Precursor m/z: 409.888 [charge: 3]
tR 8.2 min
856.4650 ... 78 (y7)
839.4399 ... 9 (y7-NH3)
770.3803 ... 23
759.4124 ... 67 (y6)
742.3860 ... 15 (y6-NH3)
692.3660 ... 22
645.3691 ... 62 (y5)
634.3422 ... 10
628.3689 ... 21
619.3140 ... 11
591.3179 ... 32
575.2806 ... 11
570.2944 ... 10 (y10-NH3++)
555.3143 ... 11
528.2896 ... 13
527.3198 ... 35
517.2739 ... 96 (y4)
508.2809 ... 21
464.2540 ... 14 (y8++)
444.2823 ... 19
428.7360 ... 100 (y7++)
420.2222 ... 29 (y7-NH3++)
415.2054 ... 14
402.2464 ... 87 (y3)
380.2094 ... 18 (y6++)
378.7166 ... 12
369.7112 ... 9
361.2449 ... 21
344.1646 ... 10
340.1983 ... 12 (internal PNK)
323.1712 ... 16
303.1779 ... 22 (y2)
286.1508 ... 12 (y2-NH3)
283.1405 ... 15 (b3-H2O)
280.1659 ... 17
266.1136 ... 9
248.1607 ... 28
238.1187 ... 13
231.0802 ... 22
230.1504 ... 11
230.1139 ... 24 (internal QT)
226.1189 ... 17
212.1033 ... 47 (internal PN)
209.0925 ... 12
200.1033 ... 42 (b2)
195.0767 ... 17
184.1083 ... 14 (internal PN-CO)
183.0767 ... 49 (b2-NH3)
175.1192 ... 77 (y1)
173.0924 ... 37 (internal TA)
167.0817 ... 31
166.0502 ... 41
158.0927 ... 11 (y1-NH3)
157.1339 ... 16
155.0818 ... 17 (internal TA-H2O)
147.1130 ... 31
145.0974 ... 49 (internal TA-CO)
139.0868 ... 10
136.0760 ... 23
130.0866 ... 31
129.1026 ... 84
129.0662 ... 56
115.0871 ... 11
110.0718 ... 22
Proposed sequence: AQTAPNKDVQR
Confidence: 99%
Competing matches: none
Calculated mass: 1226.6367 Da
Matched intensity: 55%
Backbone bonds with an ion: 9 of 10
Species: Mus musculus
Residues the ladder does not order: A1-Q2

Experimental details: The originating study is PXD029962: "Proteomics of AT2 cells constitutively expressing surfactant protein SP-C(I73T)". This one is from Mus musculus. The sample: strain: C57BL/6J; material: isolated lung alveolar type 2 cells; genotype: wild type (WT/CreERT). The proteins underwent trypsin digestion. MS instrument: Q Exactive HF | fragmentation: HCD.